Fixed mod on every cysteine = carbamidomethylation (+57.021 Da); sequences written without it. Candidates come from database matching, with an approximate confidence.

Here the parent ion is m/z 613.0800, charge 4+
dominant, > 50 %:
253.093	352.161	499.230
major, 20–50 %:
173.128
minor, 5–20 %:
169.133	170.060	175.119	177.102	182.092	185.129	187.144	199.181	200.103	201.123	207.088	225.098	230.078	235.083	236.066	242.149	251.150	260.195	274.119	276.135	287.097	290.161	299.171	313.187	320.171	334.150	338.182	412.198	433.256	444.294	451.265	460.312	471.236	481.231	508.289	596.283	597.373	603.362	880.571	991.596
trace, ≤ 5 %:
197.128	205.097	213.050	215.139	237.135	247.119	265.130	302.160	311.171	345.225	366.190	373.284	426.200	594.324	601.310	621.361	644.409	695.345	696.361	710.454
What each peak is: 169.133 [PV-CO internal]; 173.128 [SI-CO internal]; 177.102 [GF-CO internal]; 185.129 [AL internal]; 187.144 [y3^2+]; 197.128 [PV internal]; 200.103 [QA internal]; 201.123 [SI internal]; 205.097 [GF internal]; 225.098 [a2]; 230.078 [ND internal]; 235.083 [b2-H2O]; 237.135 [HV internal]; 242.149 [LQ internal]; 251.150 [IH internal]; 253.093 [b2]; 260.195 [y2]; 276.135 [FQ internal]; 287.097 [NDG internal]; 299.171 [LQG internal]; 311.171 [PVN internal]; 313.187 [QAL internal]; 320.171 [IHS-H2O internal]; 334.150 [b3-H2O]; 338.182 [IHS internal]; 352.161 [b3]; 373.284 [y3]; 426.200 [PVND internal]; 451.265 [IIHS internal]; 460.312 [y4]; 471.236 [a4]; 499.230 [b4]; 596.283 [b5]; 597.373 [y5]; 695.345 [b6]; 710.454 [y6]; 880.571 [y8]; 991.596 [y9-NH3]
Hits:
1. DHVFPVNDGFQALQGIIHSILK with an M+1 precursor: medium
2. DHVFPVN[Deamidated]DGFQALQGIIHSILK: very low
3. DHVFPVNDGFQ[Deamidated]ALQGIIHSILK: very low
4. DHVFPVNDGFQALQ[Deamidated]GIIHSILK: very low
Protein match: Anthrax toxin receptor 1 (ANTXR1, Q9H6X2) | Protein positions: 196-217 | Observed mass: 2448.291 Da (M+1 peak)

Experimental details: The analysed material came from Homo sapiens. Recorded for this sample: material: urinary exosomes. The digesting enzyme was trypsin. Precursors were fragmented using HCD.